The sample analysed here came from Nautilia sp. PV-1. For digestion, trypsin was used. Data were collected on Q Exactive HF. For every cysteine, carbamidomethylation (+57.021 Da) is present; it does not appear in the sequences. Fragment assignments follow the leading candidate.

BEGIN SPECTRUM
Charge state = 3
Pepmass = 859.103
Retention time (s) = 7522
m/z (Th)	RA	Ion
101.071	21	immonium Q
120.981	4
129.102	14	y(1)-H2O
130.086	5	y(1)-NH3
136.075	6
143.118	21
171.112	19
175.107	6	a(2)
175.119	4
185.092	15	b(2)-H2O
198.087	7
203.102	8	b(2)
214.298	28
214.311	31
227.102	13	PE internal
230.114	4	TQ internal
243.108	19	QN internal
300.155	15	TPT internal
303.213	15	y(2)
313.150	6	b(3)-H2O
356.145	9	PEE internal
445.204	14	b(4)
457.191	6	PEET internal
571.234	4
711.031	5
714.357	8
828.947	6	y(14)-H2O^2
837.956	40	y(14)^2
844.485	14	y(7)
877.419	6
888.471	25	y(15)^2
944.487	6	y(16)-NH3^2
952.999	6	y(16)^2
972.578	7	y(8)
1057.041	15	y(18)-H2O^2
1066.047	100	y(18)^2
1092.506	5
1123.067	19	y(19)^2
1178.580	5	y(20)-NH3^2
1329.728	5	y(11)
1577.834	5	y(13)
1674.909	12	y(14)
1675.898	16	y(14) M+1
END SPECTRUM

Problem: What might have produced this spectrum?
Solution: TTQNPEETPTFDEIKAELIDRK
P(correct): 99%

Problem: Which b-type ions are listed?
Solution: b2 and b4.